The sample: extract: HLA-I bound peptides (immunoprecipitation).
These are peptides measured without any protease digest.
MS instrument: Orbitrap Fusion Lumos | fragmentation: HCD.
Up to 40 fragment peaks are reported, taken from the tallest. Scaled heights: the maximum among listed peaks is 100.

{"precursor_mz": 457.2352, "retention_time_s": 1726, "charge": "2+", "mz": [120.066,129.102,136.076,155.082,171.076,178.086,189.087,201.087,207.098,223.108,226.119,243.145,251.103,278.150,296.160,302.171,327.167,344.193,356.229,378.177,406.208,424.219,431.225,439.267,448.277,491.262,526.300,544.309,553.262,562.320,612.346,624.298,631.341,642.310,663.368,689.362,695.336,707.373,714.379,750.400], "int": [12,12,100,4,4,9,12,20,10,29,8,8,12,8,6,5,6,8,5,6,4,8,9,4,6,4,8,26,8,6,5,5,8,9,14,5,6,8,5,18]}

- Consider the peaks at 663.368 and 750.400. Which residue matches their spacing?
  The gap equals 87.032 and corresponds to serine (S), which has a residue mass of 87.032.

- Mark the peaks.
  136.08 → immonium Y
223.11 → a2
544.31 → y5-H2O
750.40 → y7
663.37 → y6
251.10 → b2
120.07 → y1
189.09 → y2-H2O
207.10 → y2
431.23 → int(STNK)
243.15 → int(NK)
344.19 → int(TNK)
707.37 → b6
448.28 → y4
562.32 → y5
302.17 → y3-H2O
356.23 → int(NKI)
689.36 → b6-H2O

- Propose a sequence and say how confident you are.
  {"YSTNKIST": 0.99}

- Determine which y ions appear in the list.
  y1, y2, y4, y5, y6 and y7.